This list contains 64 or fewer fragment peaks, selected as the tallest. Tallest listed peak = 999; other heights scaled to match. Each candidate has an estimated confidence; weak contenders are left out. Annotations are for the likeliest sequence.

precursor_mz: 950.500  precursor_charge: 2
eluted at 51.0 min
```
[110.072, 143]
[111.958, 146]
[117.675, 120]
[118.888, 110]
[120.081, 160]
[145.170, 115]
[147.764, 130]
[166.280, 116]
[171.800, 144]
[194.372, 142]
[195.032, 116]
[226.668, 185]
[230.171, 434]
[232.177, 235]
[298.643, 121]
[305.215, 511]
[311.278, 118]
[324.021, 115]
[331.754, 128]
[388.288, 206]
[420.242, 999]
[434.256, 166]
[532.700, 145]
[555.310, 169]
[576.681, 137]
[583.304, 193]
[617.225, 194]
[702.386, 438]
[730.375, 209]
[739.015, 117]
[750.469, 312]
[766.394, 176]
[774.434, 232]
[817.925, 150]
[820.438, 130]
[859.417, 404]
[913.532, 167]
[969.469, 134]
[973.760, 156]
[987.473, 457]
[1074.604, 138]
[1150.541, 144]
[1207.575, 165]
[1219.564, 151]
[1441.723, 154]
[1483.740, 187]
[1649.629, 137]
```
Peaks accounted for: y4 (750.47), y5 +Y (913.53), b1 +[+304.2071]-D (420.24), b2 +Y (583.30), b3 +F (730.38), b4 +E (859.42), b5 +Q (987.47), b6 +Y (1150.54), b8++ +GK[+304.2071] (820.44), b5-H2O (969.47), a2 (555.31), a3 (702.39), F immonium (120.08), tag ion (305.22)
Best candidate: [+304.2071]-DYFEQYGK[+304.2071]IE, secure, 99%
Modified residues: a TMTpro tag on the N-terminus and a TMTpro tag on K8; Calculated mass: 1898.9911 Da; Matched intensity: 46%; Backbone bonds with an ion: 7 of 9; Precursor neutral mass: 1898.985 Da; Order not fixed by the main ion series: G7-K8, I9-E10

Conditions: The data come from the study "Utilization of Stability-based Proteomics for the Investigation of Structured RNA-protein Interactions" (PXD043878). The sample was taken from Homo sapiens. Sample details: strain: LNCaP; material: nuclear lysate. enzyme=trypsin. Fragment spectra were generated by HCD and measured on Orbitrap Exploris 480.